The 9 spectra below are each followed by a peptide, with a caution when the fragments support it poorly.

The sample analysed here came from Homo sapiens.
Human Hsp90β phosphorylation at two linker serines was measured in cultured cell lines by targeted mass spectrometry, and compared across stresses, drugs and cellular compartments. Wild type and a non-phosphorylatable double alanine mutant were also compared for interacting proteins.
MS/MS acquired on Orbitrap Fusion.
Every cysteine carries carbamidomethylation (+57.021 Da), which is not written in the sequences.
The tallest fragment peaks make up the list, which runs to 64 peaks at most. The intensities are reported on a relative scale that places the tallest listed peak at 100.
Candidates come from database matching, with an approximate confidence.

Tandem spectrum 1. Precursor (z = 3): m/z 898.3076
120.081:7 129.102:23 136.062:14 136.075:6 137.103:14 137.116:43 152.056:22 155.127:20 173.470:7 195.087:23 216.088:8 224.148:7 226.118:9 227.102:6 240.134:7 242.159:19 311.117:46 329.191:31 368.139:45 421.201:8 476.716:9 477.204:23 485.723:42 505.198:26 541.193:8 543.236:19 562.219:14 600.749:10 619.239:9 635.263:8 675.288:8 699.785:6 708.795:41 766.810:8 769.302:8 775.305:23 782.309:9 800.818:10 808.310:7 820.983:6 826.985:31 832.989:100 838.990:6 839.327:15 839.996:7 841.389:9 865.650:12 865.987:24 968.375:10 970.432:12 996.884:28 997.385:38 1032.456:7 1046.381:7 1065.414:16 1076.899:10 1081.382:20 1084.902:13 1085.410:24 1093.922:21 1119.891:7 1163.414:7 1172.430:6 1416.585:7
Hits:
1. [Acetyl]-MHGHGGYDS[Phospho]DFS[Phospho]DDER[Label:13C(6)15N(4)]CGESSK[Label:13C(6)15N(2)]	near certain, 99%
Formula: C88[13C]12H145N25[15N]6O48P2S2; Explained intensity: 51%; From protein: Protein FRA10AC1 (FRA10AC1, Q70Z53)
Peak assignments: 120.081 -> immonium F; 136.075 -> immonium Y; 137.116 -> y1-H2O; 155.127 -> y1; 195.087 -> int HG; 224.148 -> y2-H2O; 242.159 -> y2; 311.117 -> b2; 329.191 -> y3; 368.139 -> b3; 421.201 -> y7(2+); 476.716 -> y8-H2O(2+); 477.204 -> y8-NH3(2+); 485.723 -> y8(2+); 505.198 -> b4; 541.193 -> b10-H3PO4(2+); 543.236 -> y9(2+); 562.219 -> b5; 600.749 -> y10(2+); 619.239 -> b6; 635.263 -> y11-H3PO4(2+); 675.288 -> y6; 708.795 -> y12-H3PO4(2+); 782.309 -> b7; 841.389 -> y7; 865.650 -> precursor-H3PO4(3+); 865.987 -> precursor-H3PO4(3+) M+1; 970.432 -> y8; 1081.382 -> b10-H3PO4; 1416.585 -> y12-H3PO4

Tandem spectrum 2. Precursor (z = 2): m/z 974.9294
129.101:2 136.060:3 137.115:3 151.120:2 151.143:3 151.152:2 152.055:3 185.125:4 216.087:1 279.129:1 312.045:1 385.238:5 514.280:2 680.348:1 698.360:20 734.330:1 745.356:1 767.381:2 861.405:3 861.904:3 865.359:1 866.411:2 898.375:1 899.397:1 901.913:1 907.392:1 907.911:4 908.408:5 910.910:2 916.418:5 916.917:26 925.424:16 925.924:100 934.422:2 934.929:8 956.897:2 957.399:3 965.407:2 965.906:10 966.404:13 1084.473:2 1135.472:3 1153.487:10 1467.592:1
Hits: no reliable match

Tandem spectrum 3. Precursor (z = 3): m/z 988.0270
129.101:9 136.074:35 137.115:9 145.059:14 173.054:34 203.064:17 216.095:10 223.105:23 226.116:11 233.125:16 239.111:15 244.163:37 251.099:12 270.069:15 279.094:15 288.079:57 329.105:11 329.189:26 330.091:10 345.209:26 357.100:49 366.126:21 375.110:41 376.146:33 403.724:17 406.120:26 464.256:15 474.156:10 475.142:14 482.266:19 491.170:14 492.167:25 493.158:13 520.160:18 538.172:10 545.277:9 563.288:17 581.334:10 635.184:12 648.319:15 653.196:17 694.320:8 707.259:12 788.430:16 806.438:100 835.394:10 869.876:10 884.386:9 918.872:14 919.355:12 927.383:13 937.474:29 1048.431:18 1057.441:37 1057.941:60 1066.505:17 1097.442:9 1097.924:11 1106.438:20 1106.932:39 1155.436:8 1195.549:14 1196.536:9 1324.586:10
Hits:
1. DGDSYDPYDFS[Phospho]DT[Phospho]EEEMPQVHTPK	very likely, 95%
Formula: C120H170N28O54P2S; Explained intensity: 66%; From protein: DNA replication licensing factor MCM3 (MCM3, P25205)
Peak assignments: 129.101 -> y1-H2O; 136.074 -> immonium Y; 145.059 -> a2; 173.054 -> b2; 203.064 -> int DS; 223.105 -> int SY-CO; 226.116 -> int PQ; 233.125 -> y4-NH3(2+); 239.111 -> int HT; 244.163 -> y2; 251.099 -> int SY; 270.069 -> b3-H2O; 279.094 -> int YD; 288.079 -> b3; 345.209 -> y3; 357.100 -> b4-H2O; 366.126 -> int DSY; 375.110 -> b4; 376.146 -> int YDP; 403.724 -> y7(2+); 464.256 -> y4-H2O; 482.266 -> y4; 491.170 -> int DPYD; 520.160 -> b5-H2O; 538.172 -> b5; 563.288 -> int PQVHT; 581.334 -> y5; 635.184 -> b6-H2O; 653.196 -> b6; 788.430 -> y7-H2O; 806.438 -> y7; 918.872 -> y15-H3PO4(2+); 937.474 -> y8; 1106.438 -> y18-H3PO4(2+); 1106.932 -> y18-H3PO4(2+) M+1

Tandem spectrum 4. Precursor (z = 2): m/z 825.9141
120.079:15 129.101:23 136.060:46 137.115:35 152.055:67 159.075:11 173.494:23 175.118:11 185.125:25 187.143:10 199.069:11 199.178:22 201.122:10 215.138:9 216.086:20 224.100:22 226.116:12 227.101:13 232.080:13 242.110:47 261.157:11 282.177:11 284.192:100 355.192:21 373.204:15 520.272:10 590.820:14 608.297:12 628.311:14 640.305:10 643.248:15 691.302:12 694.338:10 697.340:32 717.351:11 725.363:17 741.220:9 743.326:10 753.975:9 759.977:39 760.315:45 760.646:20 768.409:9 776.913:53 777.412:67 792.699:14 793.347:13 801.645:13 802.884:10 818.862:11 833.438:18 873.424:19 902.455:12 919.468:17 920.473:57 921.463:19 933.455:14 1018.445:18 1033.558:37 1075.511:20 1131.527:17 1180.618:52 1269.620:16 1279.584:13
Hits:
1. ASTIFLSK[Label:13C(6)15N(2)]S[Phospho]QTDVR[Label:13C(6)15N(4)]	very likely, 95%
Formula: C55[13C]12H114N13[15N]6O26P; Explained intensity: 49%
Peak assignments: 120.079 -> immonium F; 159.075 -> b2; 185.125 -> y1; 187.143 -> int TI-CO; 201.122 -> int LS; 215.138 -> int TI; 242.110 -> b3-H2O; 261.157 -> int IF; 284.192 -> y2; 355.192 -> b4-H2O; 373.204 -> b4; 520.272 -> b5; 590.820 -> y10-H3PO4(2+); 628.311 -> y5; 697.340 -> y6-H3PO4; 776.913 -> precursor-H3PO4(2+); 777.412 -> precursor-H3PO4(2+) M+1; 833.438 -> y7-H3PO4; 920.473 -> y8-H3PO4; 921.463 -> y8-H3PO4 M+1; 1018.445 -> y8; 1033.558 -> y9-H3PO4; 1131.527 -> y9; 1180.618 -> y10-H3PO4; 1269.620 -> b12-H3PO4

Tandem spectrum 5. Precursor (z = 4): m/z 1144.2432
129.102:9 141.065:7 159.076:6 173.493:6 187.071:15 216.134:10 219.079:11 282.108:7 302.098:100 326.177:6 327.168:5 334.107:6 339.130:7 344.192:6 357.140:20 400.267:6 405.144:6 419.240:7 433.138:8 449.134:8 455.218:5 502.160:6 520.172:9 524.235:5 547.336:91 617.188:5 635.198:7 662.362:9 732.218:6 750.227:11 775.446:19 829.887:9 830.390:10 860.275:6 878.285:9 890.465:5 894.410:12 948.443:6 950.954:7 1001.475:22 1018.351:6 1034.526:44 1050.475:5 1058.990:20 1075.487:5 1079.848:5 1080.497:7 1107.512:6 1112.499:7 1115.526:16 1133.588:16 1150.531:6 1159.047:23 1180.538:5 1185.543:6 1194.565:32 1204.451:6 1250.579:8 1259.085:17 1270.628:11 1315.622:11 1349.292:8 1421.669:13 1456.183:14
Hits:
1. ADDMSDDQGTSVQSKS[Phospho]PDLEASLDTLENNCHVGSDIDFRPK	very likely, 90%
2. ADDMSDDQGTSVQS[Phospho]KSPDLEASLDTLENNCHVGSDIDFRPK	long shot, 5%
Too few site-determining ions to place the modification firmly.
Formula: C183H290N53O78PS2; Explained intensity: 85%; From protein: Chromatin assembly factor 1 subunit A (CHAF1A, Q13111)
Peak assignments (best match): 129.102 -> y1-H2O; 159.076 -> a2; 187.071 -> b2; 216.134 -> int SK; 219.079 -> int MS; 302.098 -> b3; 326.177 -> int QSK-H2O; 334.107 -> int DMS; 344.192 -> int QSK; 400.267 -> y3; 405.144 -> a4; 433.138 -> b4; 449.134 -> int DDMS; 455.218 -> int PDLE; 502.160 -> b5-H2O; 520.172 -> b5; 547.336 -> y4; 617.188 -> b6-H2O; 635.198 -> b6; 662.362 -> y5; 732.218 -> b7-H2O; 750.227 -> b7; 775.446 -> y6; 829.887 -> y14(2+); 830.390 -> y14(2+) M+1; 860.275 -> b8-H2O; 878.285 -> b8; 890.465 -> y7; 894.410 -> y15(2+); 950.954 -> y16(2+); 1001.475 -> y17(2+); 1018.351 -> b10-H2O; 1034.526 -> y9; 1050.475 -> y18-NH3(2+); 1058.990 -> y18(2+); 1075.487 -> y28(3+); 1115.526 -> y19(2+); 1133.588 -> y10; 1150.531 -> y20-NH3(2+); 1159.047 -> y20(2+); 1194.565 -> y21(2+); 1204.451 -> b12-H2O; 1250.579 -> y22-NH3(2+); 1259.085 -> y22(2+); 1315.622 -> y23(2+); 1421.669 -> y25(2+); 1456.183 -> y26-H3PO4(2+)

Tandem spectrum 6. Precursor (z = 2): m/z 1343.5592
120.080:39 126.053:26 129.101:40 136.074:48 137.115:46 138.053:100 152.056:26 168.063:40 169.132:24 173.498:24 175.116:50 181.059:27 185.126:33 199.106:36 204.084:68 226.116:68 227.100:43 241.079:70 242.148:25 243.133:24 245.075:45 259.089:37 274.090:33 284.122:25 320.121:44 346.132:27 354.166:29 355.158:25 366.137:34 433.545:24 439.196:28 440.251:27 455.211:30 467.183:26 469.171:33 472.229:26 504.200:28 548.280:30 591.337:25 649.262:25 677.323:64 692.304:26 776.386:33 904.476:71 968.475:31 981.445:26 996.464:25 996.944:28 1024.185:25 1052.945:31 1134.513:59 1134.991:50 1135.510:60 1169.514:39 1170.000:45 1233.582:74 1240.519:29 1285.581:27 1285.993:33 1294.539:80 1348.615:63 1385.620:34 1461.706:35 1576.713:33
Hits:
1. SYS[Phospho]FEASEEDLDVDDKVEELMR	likely, 70%
2. S[Phospho]YSFEASEEDLDVDDKVEELMR	long shot, 20%
Too few site-determining ions to place the modification firmly.
From protein: Homeobox-containing protein 1 (HMBOX1, Q6NT76)
Peak assignments (best match): 120.080 -> immonium F; 136.074 -> immonium Y; 175.116 -> y1; 320.121 -> b3-H3PO4; 467.183 -> b4-H3PO4; 472.229 -> int DKVE; 548.280 -> y4; 677.323 -> y5; 776.386 -> y6; 904.476 -> y7; 996.944 -> y17(2+); 1052.945 -> y18-NH3(2+); 1134.513 -> y9; 1134.991 -> y19(2+); 1135.510 -> y19(2+) M+1; 1169.514 -> y20-H3PO4(2+); 1170.000 -> y20-H3PO4(2+) M+1; 1233.582 -> y10; 1294.539 -> precursor-H3PO4(2+); 1348.615 -> y11; 1461.706 -> y12; 1576.713 -> y13

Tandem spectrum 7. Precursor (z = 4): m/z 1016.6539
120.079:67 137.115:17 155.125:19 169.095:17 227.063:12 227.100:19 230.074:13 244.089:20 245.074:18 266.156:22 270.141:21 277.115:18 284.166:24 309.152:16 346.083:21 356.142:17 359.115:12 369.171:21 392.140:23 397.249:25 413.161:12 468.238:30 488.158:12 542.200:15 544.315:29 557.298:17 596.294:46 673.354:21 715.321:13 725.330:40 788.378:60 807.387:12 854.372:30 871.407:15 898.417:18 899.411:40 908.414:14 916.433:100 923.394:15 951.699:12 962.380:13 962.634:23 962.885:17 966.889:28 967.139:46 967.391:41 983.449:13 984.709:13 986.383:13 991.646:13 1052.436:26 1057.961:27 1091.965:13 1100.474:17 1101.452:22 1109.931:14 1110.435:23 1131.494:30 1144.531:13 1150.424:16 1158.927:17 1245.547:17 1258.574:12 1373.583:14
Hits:
1. R[Label:13C(6)15N(4)]SDVQEES[Phospho]EGS[Phospho]DTDDNK[Label:13C(6)15N(2)]DSAAFEDNEVQDEFLEK[Label:13C(6)15N(2)]	toss-up, 40%
2. R[Label:13C(6)15N(4)]SDVQEES[Phospho]EGSDTDDNK[Label:13C(6)15N(2)]DS[Phospho]AAFEDNEVQDEFLEK[Label:13C(6)15N(2)]	long shot, 35%
3. R[Label:13C(6)15N(4)]SDVQEES[Phospho]EGSDT[Phospho]DDNK[Label:13C(6)15N(2)]DSAAFEDNEVQDEFLEK[Label:13C(6)15N(2)]	long shot, 15%
4. R[Label:13C(6)15N(4)]SDVQEESEGS[Phospho]DTDDNK[Label:13C(6)15N(2)]DS[Phospho]AAFEDNEVQDEFLEK[Label:13C(6)15N(2)]	long shot, 5%
Too few site-determining ions to place the modification firmly.
From protein: Tyrosine-protein kinase BAZ1B (BAZ1B, Q9UIG0)
Peak assignments (best match): 120.079 -> immonium F; 137.115 -> y1-H2O; 155.125 -> y1; 227.063 -> int ED-H2O; 230.074 -> int DN; 244.089 -> int NE; 245.074 -> int ED; 266.156 -> y2-H2O; 277.115 -> int FE; 284.166 -> y2; 359.115 -> int EDN; 369.171 -> b3; 392.140 -> int FED; 397.249 -> y3; 468.238 -> b4; 488.158 -> int EDNE; 544.315 -> y4; 596.294 -> b5; 673.354 -> y5; 725.330 -> b6; 788.378 -> y6; 854.372 -> b7; 898.417 -> y7-H2O; 899.411 -> y7-NH3; 916.433 -> y7; 923.394 -> b8-H3PO4; 1052.436 -> b9-H3PO4; 1144.531 -> y9; 1150.424 -> b9; 1158.927 -> b21-H3PO4(2+); 1258.574 -> y10

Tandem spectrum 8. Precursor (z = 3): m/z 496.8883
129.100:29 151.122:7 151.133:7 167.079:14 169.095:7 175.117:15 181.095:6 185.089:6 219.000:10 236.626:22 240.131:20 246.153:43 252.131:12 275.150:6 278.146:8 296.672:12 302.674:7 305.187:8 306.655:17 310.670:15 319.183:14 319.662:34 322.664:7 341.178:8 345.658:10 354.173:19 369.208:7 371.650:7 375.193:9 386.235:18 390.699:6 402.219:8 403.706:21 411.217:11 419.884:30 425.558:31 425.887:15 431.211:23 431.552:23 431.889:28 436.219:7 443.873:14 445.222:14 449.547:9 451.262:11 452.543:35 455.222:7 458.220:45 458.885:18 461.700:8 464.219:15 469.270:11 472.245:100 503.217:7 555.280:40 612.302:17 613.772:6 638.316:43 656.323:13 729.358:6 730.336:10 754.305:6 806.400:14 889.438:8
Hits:
1. KEKT[Phospho]PATT[Phospho]PEAR	very likely, 95%
Formula: C56H99N17O26P2; Explained intensity: 34%; From protein: THO complex subunit 2 (THOC2, Q8NI27)
Peak assignments: 175.117 -> y1; 236.626 -> y4(2+); 240.131 -> b2-H2O; 246.153 -> y2; 278.146 -> y5-H3PO4(2+); 319.183 -> b6-H3PO4(2+); 369.208 -> b3-NH3; 375.193 -> y3; 386.235 -> b3; 455.222 -> y4-NH3; 461.700 -> y8(2+); 464.219 -> precursor-H3PO4(3+); 469.270 -> b4-H3PO4; 472.245 -> y4; 503.217 -> y9-H3PO4(2+); 555.280 -> y5-H3PO4; 656.323 -> y6-H3PO4; 754.305 -> y6

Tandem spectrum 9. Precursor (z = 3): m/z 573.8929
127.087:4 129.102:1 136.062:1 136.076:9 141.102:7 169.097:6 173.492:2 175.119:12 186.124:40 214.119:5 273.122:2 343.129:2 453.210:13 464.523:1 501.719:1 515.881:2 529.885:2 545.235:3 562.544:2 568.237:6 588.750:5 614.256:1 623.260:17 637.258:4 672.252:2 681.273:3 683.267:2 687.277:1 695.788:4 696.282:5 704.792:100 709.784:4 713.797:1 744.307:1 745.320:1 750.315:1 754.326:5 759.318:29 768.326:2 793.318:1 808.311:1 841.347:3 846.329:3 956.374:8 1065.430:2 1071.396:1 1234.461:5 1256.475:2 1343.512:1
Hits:
1. NVYS[Phospho]SSRYDDYDR	very likely, 95%
Formula: C69H99N20O30P; Explained intensity: 66%; From protein: Serine/arginine-rich splicing factor 10 (SRSF10, O75494)
Peak assignments: 136.076 -> immonium Y; 175.119 -> y1; 186.124 -> a2; 214.119 -> b2; 273.122 -> y2-NH3; 453.210 -> y3; 501.719 -> y7(2+); 545.235 -> y8(2+); 568.237 -> y4; 588.750 -> y9(2+); 623.260 -> y10-H3PO4(2+); 672.252 -> y10(2+); 683.267 -> y5; 704.792 -> y11-H3PO4(2+); 754.326 -> y12-H3PO4(2+); 846.329 -> y6